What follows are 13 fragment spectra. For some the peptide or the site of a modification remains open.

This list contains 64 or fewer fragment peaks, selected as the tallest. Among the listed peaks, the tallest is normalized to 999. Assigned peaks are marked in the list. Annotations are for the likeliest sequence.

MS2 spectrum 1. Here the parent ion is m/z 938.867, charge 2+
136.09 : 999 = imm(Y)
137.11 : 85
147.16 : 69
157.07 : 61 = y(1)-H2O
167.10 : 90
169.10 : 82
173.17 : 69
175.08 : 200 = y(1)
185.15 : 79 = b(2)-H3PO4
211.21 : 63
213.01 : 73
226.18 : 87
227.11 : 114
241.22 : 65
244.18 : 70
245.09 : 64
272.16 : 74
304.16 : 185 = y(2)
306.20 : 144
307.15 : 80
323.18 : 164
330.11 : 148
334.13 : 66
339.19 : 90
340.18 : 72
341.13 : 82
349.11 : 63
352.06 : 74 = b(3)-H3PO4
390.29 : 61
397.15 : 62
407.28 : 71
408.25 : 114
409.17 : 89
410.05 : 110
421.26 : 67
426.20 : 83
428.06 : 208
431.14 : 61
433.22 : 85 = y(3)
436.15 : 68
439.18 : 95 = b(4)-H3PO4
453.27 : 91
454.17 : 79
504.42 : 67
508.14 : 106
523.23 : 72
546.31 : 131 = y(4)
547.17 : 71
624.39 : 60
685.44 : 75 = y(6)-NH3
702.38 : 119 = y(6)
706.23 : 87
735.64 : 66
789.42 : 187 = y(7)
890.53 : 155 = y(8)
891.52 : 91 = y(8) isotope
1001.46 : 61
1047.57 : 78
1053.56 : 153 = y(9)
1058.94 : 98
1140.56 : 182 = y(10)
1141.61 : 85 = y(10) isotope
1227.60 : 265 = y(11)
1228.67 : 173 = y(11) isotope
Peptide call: DS(+79.97)S(+79.97)SLSSYTSGVLEER
Match probability: 0.40
Not ruled out: DSS(+79.97)S(+79.97)LSSYTSGVLEER, 0.30; DS(+79.97)SS(+79.97)LSSYTSGVLEER, 0.25

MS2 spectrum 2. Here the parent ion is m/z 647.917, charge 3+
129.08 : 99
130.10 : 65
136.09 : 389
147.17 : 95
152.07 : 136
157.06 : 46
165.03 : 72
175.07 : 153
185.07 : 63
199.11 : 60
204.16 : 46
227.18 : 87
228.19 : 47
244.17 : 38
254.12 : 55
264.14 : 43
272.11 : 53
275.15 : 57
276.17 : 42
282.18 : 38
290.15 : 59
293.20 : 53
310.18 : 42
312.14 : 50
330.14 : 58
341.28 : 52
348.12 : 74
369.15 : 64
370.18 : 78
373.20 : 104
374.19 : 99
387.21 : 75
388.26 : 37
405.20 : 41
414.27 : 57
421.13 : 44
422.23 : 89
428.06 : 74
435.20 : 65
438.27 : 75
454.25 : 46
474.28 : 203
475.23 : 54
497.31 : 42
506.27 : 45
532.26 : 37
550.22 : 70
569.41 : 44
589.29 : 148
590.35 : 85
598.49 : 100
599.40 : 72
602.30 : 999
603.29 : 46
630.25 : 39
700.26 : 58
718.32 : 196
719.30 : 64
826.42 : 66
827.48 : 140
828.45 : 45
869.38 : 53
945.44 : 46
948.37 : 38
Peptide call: no reliable match

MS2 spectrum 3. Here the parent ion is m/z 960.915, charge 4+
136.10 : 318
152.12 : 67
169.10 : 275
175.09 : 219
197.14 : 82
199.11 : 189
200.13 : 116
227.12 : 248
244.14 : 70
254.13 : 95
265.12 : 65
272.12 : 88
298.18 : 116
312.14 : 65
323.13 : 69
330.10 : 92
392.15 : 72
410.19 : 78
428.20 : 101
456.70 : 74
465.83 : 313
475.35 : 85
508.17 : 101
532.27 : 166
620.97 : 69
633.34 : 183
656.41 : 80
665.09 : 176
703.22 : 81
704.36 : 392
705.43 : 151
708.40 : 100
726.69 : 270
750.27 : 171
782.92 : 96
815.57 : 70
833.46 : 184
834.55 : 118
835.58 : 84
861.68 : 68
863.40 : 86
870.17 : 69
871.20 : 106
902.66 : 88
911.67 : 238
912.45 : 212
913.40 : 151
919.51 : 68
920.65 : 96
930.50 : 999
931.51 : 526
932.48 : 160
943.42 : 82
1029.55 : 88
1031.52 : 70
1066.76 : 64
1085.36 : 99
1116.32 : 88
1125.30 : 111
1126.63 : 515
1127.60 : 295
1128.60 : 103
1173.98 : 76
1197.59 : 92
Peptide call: not identified

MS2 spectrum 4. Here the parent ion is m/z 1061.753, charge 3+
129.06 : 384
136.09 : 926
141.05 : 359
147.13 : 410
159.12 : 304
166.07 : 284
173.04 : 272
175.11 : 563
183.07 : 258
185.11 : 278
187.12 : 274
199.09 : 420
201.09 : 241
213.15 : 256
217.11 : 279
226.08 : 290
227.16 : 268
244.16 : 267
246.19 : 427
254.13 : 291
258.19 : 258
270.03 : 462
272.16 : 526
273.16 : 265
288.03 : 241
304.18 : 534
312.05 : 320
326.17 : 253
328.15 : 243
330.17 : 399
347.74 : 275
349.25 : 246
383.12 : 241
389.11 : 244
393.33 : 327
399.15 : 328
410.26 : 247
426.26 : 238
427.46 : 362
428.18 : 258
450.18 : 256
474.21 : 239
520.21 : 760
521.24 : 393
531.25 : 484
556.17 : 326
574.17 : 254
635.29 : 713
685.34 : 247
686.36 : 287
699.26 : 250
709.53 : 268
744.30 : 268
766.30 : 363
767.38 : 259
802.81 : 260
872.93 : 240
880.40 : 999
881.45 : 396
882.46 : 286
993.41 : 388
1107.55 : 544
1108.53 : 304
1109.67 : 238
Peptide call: no confident match

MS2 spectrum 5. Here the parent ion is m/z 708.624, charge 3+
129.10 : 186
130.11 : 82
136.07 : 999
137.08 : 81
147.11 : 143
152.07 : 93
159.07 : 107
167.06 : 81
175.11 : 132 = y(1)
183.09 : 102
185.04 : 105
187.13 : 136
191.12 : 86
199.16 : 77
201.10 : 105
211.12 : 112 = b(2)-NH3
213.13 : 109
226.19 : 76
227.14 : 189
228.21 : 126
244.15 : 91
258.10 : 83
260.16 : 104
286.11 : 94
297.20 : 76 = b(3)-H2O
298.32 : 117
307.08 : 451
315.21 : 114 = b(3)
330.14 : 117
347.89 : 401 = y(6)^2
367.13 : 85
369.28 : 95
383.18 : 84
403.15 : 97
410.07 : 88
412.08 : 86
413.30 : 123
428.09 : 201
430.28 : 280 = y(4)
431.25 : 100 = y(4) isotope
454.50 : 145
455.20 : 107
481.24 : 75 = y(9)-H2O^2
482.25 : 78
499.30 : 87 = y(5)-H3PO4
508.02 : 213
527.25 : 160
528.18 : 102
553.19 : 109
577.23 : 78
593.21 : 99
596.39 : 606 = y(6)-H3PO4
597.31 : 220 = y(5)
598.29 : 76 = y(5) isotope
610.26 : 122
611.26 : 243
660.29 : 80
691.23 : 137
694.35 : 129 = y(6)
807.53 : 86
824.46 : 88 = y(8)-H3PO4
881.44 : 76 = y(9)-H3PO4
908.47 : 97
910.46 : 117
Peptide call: INSVSSQFS(+79.97)DGPMPS(+79.97)PSAR
Match probability: 0.30
Not ruled out: INSVS(+79.97)SQFSDGPMPS(+79.97)PSAR, 0.30; INSVSS(+79.97)QFSDGPMPS(+79.97)PSAR, 0.25; INS(+79.97)VSSQFSDGPMPS(+79.97)PSAR, 0.10

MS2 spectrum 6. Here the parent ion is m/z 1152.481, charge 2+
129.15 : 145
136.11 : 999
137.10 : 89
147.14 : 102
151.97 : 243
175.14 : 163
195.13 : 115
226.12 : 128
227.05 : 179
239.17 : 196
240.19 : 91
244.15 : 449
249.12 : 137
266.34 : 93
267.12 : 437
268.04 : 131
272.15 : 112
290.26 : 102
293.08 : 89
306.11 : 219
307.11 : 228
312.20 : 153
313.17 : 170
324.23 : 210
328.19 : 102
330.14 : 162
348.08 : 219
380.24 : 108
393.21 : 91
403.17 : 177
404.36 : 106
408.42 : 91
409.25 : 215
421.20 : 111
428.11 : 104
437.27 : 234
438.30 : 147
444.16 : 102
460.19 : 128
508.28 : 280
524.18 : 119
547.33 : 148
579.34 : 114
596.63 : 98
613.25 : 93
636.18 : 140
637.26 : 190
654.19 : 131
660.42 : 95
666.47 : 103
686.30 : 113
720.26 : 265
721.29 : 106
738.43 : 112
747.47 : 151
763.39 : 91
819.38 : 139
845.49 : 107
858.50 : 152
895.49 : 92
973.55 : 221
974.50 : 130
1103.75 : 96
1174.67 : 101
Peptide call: no peptide assigned

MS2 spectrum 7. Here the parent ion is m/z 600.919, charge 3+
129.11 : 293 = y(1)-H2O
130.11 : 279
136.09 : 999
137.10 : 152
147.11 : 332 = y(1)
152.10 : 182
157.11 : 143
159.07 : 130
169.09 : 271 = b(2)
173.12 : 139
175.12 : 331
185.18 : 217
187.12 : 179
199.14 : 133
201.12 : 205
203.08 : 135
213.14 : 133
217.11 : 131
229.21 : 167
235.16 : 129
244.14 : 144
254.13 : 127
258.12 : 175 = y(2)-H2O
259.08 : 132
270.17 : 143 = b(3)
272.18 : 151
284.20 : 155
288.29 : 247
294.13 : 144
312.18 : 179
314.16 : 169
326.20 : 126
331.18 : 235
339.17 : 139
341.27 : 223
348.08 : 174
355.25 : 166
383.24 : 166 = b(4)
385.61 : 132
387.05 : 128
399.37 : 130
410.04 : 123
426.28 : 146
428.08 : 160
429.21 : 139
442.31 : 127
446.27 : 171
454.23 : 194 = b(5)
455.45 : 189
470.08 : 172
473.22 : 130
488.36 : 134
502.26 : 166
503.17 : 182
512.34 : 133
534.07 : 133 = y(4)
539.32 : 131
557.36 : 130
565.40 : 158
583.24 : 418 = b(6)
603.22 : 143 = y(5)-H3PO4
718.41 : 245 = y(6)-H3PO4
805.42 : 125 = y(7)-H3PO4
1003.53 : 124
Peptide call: APTLAELDSSDS(+79.97)EEEK
Match probability: 0.70
Not ruled out: APTLAELDSS(+79.97)DSEEEK, 0.20; APTLAELDS(+79.97)SDSEEEK, 0.10

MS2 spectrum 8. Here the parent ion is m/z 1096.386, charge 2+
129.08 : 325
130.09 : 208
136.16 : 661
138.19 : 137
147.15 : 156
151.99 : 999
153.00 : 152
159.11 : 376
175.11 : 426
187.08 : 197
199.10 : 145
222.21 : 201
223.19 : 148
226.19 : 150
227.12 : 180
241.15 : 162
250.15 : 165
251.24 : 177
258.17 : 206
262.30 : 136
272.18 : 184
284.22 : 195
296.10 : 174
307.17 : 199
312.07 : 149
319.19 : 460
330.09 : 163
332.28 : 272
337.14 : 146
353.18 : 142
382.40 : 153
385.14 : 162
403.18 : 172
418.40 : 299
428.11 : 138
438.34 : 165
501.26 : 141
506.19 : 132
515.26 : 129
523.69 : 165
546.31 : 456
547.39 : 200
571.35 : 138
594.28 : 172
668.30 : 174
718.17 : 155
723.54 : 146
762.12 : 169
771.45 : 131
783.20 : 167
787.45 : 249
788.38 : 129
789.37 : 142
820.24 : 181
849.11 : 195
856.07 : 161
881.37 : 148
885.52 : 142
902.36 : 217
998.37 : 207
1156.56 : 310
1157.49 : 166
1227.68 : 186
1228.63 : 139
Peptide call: no reliable match

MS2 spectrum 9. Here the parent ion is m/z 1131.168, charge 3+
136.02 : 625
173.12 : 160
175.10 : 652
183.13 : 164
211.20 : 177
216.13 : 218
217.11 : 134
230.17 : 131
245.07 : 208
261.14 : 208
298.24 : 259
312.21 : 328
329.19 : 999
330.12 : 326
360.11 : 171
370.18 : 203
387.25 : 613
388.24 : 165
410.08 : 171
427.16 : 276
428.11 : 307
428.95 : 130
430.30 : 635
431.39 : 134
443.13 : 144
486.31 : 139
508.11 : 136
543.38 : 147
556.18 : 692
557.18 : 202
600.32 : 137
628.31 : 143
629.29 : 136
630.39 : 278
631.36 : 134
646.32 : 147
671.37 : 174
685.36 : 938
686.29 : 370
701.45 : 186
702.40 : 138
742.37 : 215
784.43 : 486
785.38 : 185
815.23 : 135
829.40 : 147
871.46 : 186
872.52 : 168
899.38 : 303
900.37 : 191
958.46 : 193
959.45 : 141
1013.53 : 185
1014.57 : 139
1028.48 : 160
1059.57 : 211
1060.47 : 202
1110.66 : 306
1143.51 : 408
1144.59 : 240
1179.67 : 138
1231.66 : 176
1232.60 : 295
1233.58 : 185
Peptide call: unassigned

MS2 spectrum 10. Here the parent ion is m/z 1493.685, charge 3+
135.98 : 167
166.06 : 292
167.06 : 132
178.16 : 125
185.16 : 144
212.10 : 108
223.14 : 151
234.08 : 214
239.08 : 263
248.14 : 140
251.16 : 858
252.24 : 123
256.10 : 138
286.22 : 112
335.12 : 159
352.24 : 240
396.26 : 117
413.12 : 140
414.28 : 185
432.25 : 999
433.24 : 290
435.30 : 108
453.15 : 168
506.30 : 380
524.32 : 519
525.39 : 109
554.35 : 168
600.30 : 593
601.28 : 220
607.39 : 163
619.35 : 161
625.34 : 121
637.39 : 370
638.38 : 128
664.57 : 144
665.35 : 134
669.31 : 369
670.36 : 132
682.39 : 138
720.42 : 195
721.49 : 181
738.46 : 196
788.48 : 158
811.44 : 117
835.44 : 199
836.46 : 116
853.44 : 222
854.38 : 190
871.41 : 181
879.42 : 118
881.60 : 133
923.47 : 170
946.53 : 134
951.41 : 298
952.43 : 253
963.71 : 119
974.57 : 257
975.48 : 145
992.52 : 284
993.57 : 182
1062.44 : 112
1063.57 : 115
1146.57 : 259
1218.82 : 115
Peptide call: no confident match

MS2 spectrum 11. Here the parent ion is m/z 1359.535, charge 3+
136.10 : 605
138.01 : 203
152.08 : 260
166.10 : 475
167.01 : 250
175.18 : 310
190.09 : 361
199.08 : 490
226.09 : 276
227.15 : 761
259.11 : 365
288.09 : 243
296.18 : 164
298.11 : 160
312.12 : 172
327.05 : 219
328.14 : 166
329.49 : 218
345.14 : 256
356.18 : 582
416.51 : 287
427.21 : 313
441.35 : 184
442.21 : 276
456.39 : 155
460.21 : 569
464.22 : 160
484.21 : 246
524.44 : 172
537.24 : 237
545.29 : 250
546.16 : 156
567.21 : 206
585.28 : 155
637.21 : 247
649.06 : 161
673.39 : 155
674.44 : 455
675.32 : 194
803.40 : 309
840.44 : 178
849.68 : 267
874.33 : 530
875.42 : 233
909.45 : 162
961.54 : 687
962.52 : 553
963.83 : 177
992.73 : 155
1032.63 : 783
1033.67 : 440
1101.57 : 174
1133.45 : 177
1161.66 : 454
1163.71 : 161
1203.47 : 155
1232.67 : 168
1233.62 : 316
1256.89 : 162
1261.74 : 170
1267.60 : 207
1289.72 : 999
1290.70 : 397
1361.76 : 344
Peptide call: no confident match

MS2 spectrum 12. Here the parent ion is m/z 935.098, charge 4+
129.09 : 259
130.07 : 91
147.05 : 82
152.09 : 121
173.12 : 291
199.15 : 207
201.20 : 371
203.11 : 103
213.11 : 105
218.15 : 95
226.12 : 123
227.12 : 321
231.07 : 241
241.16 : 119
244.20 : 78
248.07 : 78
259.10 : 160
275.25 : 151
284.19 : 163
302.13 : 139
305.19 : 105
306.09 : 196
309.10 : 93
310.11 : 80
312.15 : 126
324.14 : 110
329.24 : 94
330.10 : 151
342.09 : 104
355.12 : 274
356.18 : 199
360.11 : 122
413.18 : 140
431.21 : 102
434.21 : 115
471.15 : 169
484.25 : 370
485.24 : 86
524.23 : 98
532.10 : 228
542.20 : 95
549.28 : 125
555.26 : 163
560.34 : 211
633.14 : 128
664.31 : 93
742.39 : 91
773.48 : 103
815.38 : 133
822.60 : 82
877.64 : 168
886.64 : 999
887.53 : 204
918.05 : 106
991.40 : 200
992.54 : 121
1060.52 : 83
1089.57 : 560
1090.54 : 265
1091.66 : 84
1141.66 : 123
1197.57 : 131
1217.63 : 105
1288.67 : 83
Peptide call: no reliable match

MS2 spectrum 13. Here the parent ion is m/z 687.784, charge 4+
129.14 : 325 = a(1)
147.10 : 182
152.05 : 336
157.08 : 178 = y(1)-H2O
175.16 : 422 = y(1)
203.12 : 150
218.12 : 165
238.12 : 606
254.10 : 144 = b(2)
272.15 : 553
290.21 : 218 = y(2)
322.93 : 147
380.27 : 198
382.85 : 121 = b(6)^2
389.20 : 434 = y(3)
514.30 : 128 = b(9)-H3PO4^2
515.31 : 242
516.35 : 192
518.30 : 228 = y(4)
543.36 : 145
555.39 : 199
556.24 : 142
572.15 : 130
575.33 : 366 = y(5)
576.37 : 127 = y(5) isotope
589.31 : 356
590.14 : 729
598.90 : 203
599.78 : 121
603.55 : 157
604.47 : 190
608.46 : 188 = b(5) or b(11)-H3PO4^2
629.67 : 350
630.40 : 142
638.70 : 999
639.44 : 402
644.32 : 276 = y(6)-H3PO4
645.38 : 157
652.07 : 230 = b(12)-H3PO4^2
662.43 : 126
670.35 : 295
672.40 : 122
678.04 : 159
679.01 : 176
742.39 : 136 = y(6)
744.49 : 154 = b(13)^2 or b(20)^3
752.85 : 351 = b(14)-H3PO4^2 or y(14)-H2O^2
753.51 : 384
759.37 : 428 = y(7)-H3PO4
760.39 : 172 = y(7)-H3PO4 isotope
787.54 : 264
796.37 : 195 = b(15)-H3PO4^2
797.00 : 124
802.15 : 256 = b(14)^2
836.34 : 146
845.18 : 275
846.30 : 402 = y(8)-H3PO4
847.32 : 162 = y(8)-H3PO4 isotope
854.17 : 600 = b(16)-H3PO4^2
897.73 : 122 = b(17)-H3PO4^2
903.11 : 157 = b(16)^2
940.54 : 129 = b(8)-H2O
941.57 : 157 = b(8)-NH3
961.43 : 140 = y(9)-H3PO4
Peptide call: RPKPERPPS(+79.97)TSSSDSDSDS(+79.97)GEVDR
Match probability: 0.65
Not ruled out: RPKPERPPST(+79.97)SSSDSDSDS(+79.97)GEVDR, 0.15; RPKPERPPS(+79.97)TSSSDSDS(+79.97)DSGEVDR, 0.05; something unlisted, 0.15

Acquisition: Species sampled: Mus musculus. MS instrument: Orbitrap Fusion Lumos. Fragment tolerance: 0.5 m/z.